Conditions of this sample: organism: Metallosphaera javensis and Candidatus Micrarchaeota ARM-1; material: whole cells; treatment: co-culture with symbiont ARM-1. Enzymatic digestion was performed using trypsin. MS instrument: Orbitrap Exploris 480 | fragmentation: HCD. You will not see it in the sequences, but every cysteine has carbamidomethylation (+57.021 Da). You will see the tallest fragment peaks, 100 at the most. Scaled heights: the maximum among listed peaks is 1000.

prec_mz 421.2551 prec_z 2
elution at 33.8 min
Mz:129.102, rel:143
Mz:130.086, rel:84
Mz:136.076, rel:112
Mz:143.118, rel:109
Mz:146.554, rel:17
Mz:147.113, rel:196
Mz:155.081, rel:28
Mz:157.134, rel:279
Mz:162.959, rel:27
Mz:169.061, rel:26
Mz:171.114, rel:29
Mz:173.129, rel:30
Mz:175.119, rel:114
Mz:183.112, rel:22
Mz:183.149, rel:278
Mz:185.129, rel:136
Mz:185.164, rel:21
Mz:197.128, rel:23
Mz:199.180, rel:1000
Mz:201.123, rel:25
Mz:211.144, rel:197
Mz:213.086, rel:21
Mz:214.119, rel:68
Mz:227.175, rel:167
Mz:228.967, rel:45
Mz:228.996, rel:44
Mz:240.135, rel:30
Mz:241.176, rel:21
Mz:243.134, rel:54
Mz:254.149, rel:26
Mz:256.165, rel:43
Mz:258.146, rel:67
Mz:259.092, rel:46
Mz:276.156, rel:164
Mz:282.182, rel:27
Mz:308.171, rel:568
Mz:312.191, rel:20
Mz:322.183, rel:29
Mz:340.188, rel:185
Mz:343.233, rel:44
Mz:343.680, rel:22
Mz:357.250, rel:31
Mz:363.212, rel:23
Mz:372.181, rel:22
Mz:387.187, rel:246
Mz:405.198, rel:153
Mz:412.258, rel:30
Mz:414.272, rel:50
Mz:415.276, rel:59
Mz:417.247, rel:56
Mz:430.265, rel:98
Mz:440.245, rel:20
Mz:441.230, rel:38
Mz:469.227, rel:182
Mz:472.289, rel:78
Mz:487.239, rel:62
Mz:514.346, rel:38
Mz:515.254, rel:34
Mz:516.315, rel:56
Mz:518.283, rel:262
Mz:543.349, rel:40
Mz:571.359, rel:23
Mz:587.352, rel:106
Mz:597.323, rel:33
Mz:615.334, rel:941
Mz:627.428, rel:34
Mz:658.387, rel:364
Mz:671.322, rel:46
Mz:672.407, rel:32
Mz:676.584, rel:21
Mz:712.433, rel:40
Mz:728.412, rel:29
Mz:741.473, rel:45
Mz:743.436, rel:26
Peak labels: 147.113 is y1 +K, 276.156 is y2 +E, 405.198 is y3 +E, 518.283 is y4 +L, 615.334 is y5 +P, 308.171 is y5++, 728.412 is y6 +L, 227.175 is b2 +LL, 129.102 is y1-H2O, 130.086 is y1-NH3, 258.146 is y2-H2O, 387.187 is y3-H2O, 597.323 is y5-H2O, 199.180 is a2, 183.149 is internal LP-CO, 211.144 is internal LP, 243.134 is internal LE, 259.092 is internal EE, 340.188 is internal PLE, 469.227 is internal PLEE
Best candidate: LLPLEEK 0.99
Modified residues: none; Elemental formula: C39H68N8O12; Calculated mass: 840.4957 Da; Precursor mass error: -0.0 ppm; Bonds covered: 6 of 6; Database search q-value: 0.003; Order taken from the database: none
Further peaks fit a co-eluting peptide: VATVSLPR (2+), giving 171.114 is b2, 175.119 is y1, 472.289 is y4, 571.359 is y5, 672.407 is y6, 743.436 is y7